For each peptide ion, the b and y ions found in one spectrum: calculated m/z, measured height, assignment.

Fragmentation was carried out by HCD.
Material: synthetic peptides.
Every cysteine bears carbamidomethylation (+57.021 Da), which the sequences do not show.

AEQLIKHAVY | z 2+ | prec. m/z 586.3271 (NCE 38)
182.0812 = 385 <y1>
201.0870 = 999 <b2>
281.1496 = 190 <y2>
329.1456 = 881 <b3>
410.7374 = 302 <b7++>
442.2296 = 394 <b4>
446.2560 = 160 <b8++>
489.2456 = 417 <y4>
555.3137 = 117 <b5>
617.3406 = 273 <y5>
730.4246 = 171 <y6>
820.4676 = 77 <b7>
843.5087 = 104 <y7>
891.5047 = 209 <b8>

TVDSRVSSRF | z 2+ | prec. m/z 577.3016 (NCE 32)
166.0863 = 38 <y1>
201.1234 = 88 <b2>
316.1503 = 23 <b3>
419.7301 = 999 <y7++>
477.2436 = 48 <y8++>
494.7621 = 140 <b9++>
496.2514 = 48 <y4>
559.2834 = 27 <b5>
595.3198 = 73 <y5>
832.4159 = 20 <b8>

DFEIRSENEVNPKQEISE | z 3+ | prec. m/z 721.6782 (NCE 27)
148.0604 = 536 <y1>
235.0925 = 999 <y2>
263.1026 = 139 <b2>
392.1452 = 65 <b3>
560.7489 = 223 <b9++>
661.3304 = 93 <b5>
733.3727 = 92 <y6>
830.4254 = 325 <y7>
843.9077 = 128 <b14++>
877.4050 = 79 <b7>
886.4447 = 67 <y15++>
908.4290 = 623 <b15++>
944.4683 = 225 <y8>
950.9660 = 234 <y16++>
964.9711 = 277 <b16++>
991.4479 = 105 <b8>
1008.4871 = 84 <b17++>
1120.4906 = 347 <b9>
1219.5590 = 225 <b10>
1333.6019 = 394 <b11>

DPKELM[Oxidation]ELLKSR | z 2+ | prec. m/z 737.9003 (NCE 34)
175.1190 = 136 <y1>
213.0870 = 54 <b2>
262.1510 = 81 <y2>
341.1819 = 45 <b3>
390.2459 = 70 <y3>
446.7497 = 5 <y7++>
470.2245 = 65 <b4>
503.3300 = 62 <y4>
567.8130 = 29 <y9++>
583.3086 = 30 <b5>
616.4141 = 63 <y5>
631.8605 = 184 <y10++>
680.3868 = 999 <y11++>
745.4567 = 79 <y6>
892.4921 = 69 <y7>
972.4706 = 6 <b8>
1005.5761 = 81 <y8>
1085.5547 = 5 <b9>
1134.6188 = 84 <y9>
1262.7137 = 14 <y10>

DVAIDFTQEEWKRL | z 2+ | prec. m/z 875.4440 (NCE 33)
132.1019 = 15 <y1>
215.1026 = 807 <b2>
286.1397 = 999 <b3>
288.2030 = 150 <y2>
399.2238 = 74 <b4>
416.2980 = 87 <y3>
494.7642 = 14 <y7++>
514.2507 = 52 <b5>
545.2880 = 45 <y8++>
602.3773 = 161 <y4>
618.8222 = 131 <y9++>
661.3192 = 20 <b6>
676.3357 = 173 <y10++>
731.4199 = 139 <y5>
732.8777 = 119 <y11++>
768.3963 = 145 <y12++>
809.8966 = 13 <b13++>
817.9305 = 23 <y13++>
860.4625 = 157 <y6>
988.5211 = 172 <y7>
1089.5687 = 295 <y8>
1236.6372 = 215 <y9>
1351.6641 = 403 <y10>
1464.7482 = 61 <y11>
1535.7853 = 32 <y12>

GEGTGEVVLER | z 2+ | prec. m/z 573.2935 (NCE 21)
175.1190 = 125 <y1>
187.0713 = 573 <b2>
244.0928 = 179 <b3>
304.1616 = 214 <y2>
345.1405 = 469 <b4>
401.2269 = 17 <y7++>
402.1619 = 70 <b5>
417.2456 = 468 <y3>
451.7507 = 100 <y8++>
480.2614 = 626 <y9++>
516.3140 = 611 <y4>
531.2045 = 138 <b6>
544.7828 = 72 <y10++>
615.3824 = 568 <y5>
630.2729 = 190 <b7>
729.3414 = 170 <b8>
744.4250 = 253 <y6>
801.4465 = 999 <y7>
842.4254 = 78 <b9>
902.4942 = 178 <y8>
959.5156 = 676 <y9>
971.4680 = 54 <b10>